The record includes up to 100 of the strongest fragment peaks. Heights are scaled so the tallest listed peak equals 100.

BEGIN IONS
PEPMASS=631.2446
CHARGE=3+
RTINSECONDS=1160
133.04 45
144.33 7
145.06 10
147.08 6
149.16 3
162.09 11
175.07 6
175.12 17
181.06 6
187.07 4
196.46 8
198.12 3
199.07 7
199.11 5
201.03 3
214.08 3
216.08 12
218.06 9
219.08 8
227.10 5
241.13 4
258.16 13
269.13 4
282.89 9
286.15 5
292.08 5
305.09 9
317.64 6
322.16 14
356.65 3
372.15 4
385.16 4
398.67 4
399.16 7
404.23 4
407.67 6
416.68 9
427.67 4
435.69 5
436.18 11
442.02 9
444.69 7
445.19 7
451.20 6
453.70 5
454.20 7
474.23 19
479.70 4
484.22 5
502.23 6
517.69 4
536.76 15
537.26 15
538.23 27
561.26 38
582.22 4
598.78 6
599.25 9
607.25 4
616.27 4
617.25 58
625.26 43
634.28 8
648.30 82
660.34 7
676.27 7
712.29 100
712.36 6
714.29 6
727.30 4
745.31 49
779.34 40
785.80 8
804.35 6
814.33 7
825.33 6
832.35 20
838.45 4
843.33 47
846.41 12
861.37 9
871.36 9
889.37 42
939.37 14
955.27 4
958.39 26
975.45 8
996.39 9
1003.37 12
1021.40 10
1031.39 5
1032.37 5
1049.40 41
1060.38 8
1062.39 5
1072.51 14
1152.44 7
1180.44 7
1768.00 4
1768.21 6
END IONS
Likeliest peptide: ERDTDQSGC[+57.0215]MSSSEM[+15.9949]R
Conf.: 0.99
Modified residues: carbamidomethylation on C9 and oxidation on M15
Chemical formula: C68H114N24O33S3
Monoisotopic mass: 1890.7142 Da
Precursor error: -1.2 ppm
Explained intensity: 74%
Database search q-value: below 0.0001
Organism: Sparus aurata
Observed mass: 1890.712 Da
Stretches of unproven order: E1-R2, D3-T4
Ions assigned: 133.04 = C(cam) immonium | 145.06 = SG internal | 147.08 = SS-CO internal | 175.07 = SS internal | 175.12 = y1 | 218.06 = GC[+57.0215] internal | 219.08 = MS internal | 258.16 = a2 | 269.13 = b2-NH3 | 286.15 = b2 | 292.08 = C[+57.0215]M internal | 305.09 = SGC[+57.0215] internal | 322.16 = y2 | 356.65 = y6 2+ | 407.67 = b7-H2O 2+ | 416.68 = b7 2+ | 436.18 = b8-H2O 2+ | 445.19 = b8 2+ | 451.20 = y3 | 474.23 = a4 | 484.22 = b4-H2O | 502.23 = b4 | 538.23 = y4 | 561.26 = y5-CH4SO | 599.25 = b5-H2O | 607.25 = y5-H2O | 617.25 = b5 | 625.26 = y5 | 648.30 = y6-CH4SO | 712.29 = y6 | 727.30 = b6-H2O | 745.31 = b6 | 779.34 = y7-CH4SO | 804.35 = a7 | 814.33 = b7-H2O | 825.33 = y7-H2O | 832.35 = b7 | 843.33 = y7 | 861.37 = a8 | 871.36 = b8-H2O | 889.37 = b8 | 939.37 = y8-CH4SO | 996.39 = y9-CH4SO | 1003.37 = y8 | 1021.40 = a9 | 1031.39 = b9-H2O | 1032.37 = b9-NH3 | 1049.40 = b9 | 1060.38 = y9 | 1152.44 = a10 | 1180.44 = b10

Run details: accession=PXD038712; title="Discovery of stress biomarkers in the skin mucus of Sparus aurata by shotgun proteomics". Species sampled: Sparus aurata. Conditions of this sample: material: skin mucus; treatment: hypoxia. Peptides were generated by digestion with trypsin. Instrument = Q Exactive.